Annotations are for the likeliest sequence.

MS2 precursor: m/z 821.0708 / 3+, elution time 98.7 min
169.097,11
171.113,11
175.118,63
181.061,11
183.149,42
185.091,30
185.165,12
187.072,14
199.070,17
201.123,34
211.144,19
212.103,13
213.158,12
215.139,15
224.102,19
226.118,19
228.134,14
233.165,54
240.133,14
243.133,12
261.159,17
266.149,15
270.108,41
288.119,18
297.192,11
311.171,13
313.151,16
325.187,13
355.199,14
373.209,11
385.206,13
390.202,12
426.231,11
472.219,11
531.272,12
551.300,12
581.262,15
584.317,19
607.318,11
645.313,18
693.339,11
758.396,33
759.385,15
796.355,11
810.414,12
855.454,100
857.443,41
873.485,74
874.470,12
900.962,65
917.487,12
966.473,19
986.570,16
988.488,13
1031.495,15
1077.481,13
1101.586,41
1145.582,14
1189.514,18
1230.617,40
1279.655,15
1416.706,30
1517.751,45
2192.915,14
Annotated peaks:
175.118 → y1
873.485 → y8
986.570 → y9
1101.586 → y10
551.300 → y10++
1230.617 → y11
1416.706 → y12
1517.751 → y13
759.385 → y13++
900.962 → y16++
966.473 → y17++
288.119 → b3
855.454 → y8-H2O
607.318 → y11-NH3++
199.070 → b2-H2O
270.108 → b3-H2O
171.113 → IG internal
185.091 → PS internal
201.123 → VT internal
215.139 → IE-CO internal
228.134 → IGG internal
243.133 → IE internal
385.206 → PSVT internal
Putative peptide: ESAIEMPSVTWEDIGGLEDVKR - 0.90
Elemental formula: C106H169N27O38S
Theoretical neutral mass: 2460.1843 Da
Bond coverage: 10 of 21
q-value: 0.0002
Stretches of unproven order: E1-A3, I4-E5, P7-V9, G15-K21

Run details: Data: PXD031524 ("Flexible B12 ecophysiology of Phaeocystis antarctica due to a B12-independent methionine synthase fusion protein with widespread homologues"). The biological material was derived from Phaeocystis antarctica. The study examines how the Antarctic haptophyte Phaeocystis antarctica responds to a matrix of iron and vitamin B12 conditions, testing whether it requires B12. Cultures were analysed by label-free shotgun proteomics with proteogenomics, which detected a B12-independent methionine synthase fusion protein (MetE-fusion). The proteins underwent trypsin digestion. The instrument was Q Exactive.